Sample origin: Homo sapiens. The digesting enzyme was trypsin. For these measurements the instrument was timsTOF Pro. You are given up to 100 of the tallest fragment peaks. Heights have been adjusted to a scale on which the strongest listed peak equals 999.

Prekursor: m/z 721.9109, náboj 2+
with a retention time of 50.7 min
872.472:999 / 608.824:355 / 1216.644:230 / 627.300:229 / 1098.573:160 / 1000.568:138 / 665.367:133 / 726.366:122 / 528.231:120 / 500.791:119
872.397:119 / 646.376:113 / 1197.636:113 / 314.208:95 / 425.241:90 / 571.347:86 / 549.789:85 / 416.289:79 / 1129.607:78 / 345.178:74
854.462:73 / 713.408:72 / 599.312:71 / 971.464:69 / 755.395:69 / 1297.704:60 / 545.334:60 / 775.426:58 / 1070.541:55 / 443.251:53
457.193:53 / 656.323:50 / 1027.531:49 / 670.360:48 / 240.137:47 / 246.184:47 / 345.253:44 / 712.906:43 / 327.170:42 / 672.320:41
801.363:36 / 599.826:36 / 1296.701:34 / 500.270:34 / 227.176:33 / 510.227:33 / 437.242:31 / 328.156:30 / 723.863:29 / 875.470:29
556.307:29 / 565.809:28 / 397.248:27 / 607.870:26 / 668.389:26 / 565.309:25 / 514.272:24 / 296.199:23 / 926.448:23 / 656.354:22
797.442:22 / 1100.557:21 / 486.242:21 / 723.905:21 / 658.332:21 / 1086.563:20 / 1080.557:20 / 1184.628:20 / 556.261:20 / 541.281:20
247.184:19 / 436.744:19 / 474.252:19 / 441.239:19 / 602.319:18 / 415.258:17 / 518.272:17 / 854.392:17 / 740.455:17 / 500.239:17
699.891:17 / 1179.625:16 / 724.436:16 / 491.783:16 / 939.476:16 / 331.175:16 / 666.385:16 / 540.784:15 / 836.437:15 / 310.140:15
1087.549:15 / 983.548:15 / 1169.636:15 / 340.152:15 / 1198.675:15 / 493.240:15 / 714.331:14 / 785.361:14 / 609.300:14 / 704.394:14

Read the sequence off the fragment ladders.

Since the precursor at m/z 721.9109 has charge 2+, its neutral mass is 1441.807 Da.

y-ion ladder, read starting at the C-terminus, from H2O plus a proton (19.018):
y2 246.184: +227.166 = a mass that would fit K + V
y3 345.253: +99.069 = V
y4 416.289: +71.036 = A
y5 545.334: +129.045 = E
y6 646.376: +101.042 = T
y7 775.426: +129.050 = E
y8 872.472: +97.046 = P
y9 1000.568: +128.096 = K
y10 1129.607: +129.039 = E
y11 1216.644: +87.037 = S
Remaining mass between the last y ion and MH+: 226.17 = a gap consistent with L/I + L/I

Reading the b ions from the N-terminus, with a proton (1.007) as the start:
b2 227.176: +226.169 = a gap consistent with L/I + L/I
b3 314.208: +87.032 = S
b4 443.251: +129.043 = E
b5 571.347: +128.096 = K
b6 668.389: +97.042 = P
b7 797.442: +129.053 = E
b9 1027.531: +230.089 = a mass that would fit E + T, or M + V
b10 1098.573: +71.042 = A
b11 1197.636: +99.063 = V
b12 1296.701: +99.065 = V
The whole peptide (MH+ - H2O) lies 128.10 above the last b ion, matching K

Combined: [226.169 Da]SEKPETEAVVK. These steps give only the mass of each gap.

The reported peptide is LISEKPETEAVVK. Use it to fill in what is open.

226.169: LI, 226.168 by calculation
The whole peptide comes to 1441.803 Da, against 1441.807 measured.

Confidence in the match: secure, 99%
What each peak is: 227.176 = b2, 246.184 = y2, 296.199 = b3-H2O, 314.208 = b3, 327.170 = internal SEK-H2O, 345.178 = internal SEK, 345.253 = y3, 415.258 = a4, 416.289 = y4, 425.241 = b4-H2O, 436.744 = y8++, 441.239 = b8-NH3++, 443.251 = b4, 457.193 = internal PETE, 491.783 = y9-H2O++, 500.791 = y9++, 514.272 = b9++, 528.231 = internal PETEA, 540.784 = b10-H2O++, 541.281 = b10-NH3++, 545.334 = y5, 549.789 = b10++, 556.307 = y10-H2O++, 565.309 = y10++, 565.809 = y10++ isotope, 571.347 = b5, 599.312 = b11++, 599.826 = y11-H2O++, 608.824 = y11++, 627.300 = internal PETEAV, 646.376 = y6, 656.354 = y12-H2O++, 665.367 = y12++, 668.389 = b6, 712.906 = prec-H2O++, 713.408 = prec-NH3++, 775.426 = y7, 797.442 = b7, 854.462 = y8-H2O, 872.472 = y8, 983.548 = y9-NH3, 1000.568 = y9, 1027.531 = b9, 1080.557 = b10-H2O, 1098.573 = b10, 1129.607 = y10, 1169.636 = a11, 1179.625 = b11-H2O, 1197.636 = b11, 1216.644 = y11, 1296.701 = b12